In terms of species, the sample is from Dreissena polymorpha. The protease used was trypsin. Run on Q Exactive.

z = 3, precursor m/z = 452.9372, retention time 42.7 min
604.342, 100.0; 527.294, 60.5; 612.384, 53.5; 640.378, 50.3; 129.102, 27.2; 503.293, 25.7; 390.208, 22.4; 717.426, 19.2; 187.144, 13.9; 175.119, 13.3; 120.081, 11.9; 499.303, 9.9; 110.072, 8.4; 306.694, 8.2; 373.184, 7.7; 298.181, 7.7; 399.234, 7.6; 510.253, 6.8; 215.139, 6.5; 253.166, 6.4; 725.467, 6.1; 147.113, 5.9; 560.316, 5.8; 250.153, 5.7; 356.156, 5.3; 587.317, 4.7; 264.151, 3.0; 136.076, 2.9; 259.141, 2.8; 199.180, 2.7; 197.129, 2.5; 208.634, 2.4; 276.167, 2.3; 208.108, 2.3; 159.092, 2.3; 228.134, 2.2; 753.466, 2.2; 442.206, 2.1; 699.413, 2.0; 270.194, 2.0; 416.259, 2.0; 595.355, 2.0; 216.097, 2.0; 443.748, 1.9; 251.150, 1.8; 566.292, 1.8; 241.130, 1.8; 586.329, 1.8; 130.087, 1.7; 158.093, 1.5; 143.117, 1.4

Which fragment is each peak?
y_5: 604.342
b_4: 527.294
a_5: 612.384
b_5: 640.378
y_4: 503.293
y_3: 390.208
y_6: 717.426
internal IT-CO: 187.144
y_1: 175.119
a_4: 499.303
y_3-NH3: 373.184
b_3: 399.234
internal IT: 215.139
b_2-NH3: 253.166
a_6: 725.467
y_5-NH3: 587.317
b_4²⁺: 264.151
y_2-NH3: 259.141
internal IT-H2O: 197.129
y_2: 276.167
internal LN: 228.134
b_6: 753.466
y_6-H2O: 699.413
b_2: 270.194
internal NT: 216.097
y_5-H2O: 586.329
y_1-NH3: 158.093

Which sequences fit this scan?
IREQIITLNTR, very high, 99%